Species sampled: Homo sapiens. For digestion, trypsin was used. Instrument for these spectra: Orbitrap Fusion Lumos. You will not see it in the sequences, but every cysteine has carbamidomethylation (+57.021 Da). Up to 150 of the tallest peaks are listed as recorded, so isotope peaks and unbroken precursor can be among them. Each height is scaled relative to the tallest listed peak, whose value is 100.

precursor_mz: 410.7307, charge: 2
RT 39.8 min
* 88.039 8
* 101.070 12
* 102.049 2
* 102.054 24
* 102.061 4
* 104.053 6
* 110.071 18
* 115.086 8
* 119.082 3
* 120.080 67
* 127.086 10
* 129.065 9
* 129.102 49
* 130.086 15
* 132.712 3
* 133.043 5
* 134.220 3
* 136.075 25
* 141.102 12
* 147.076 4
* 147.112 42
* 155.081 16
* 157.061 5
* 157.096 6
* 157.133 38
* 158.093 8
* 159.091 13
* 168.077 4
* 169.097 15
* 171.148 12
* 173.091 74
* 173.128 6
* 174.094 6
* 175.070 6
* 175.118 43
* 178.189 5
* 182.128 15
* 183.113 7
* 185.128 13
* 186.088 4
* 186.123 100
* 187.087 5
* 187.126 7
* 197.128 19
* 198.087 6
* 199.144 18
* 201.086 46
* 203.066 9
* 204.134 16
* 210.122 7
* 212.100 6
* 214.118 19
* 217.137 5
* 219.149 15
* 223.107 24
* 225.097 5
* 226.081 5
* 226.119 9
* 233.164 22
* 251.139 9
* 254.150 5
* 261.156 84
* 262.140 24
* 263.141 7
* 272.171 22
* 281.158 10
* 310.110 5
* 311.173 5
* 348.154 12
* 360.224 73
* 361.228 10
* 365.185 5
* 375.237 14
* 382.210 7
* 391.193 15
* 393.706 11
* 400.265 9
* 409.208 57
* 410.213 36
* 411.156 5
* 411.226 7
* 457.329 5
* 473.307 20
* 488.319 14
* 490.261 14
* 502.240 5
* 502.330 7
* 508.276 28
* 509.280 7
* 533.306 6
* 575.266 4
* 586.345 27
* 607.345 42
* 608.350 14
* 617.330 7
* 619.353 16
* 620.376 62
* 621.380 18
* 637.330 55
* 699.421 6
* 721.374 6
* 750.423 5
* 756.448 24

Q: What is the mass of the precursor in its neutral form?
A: Take the m/z, subtract 1.00728, multiply what remains by 2, and you get 819.447 Da.

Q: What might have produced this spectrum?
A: AEFIVGGK (firm, 99%)

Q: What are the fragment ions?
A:
186.123,y2-H2O
261.156,y3
173.091,a2
360.224,y4
120.080,imm F
620.376,y6
129.102,y1-H2O
201.086,b2
147.112,y1
102.054,imm E
473.307,y5
214.118,int(VGG)
621.380,y6 isotope
204.134,y2
130.086,y1-NH3
348.154,b3
361.228,y4 isotope
617.330,b6
187.126,y2-H2O isotope
174.094,a2 isotope

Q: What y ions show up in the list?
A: y1, y2, y3, y4, y5 and y6.

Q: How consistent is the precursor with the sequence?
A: Compared with the calculated m/z (410.7318), the error amounts to -2.7 ppm.

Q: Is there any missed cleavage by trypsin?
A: No missed cleavages.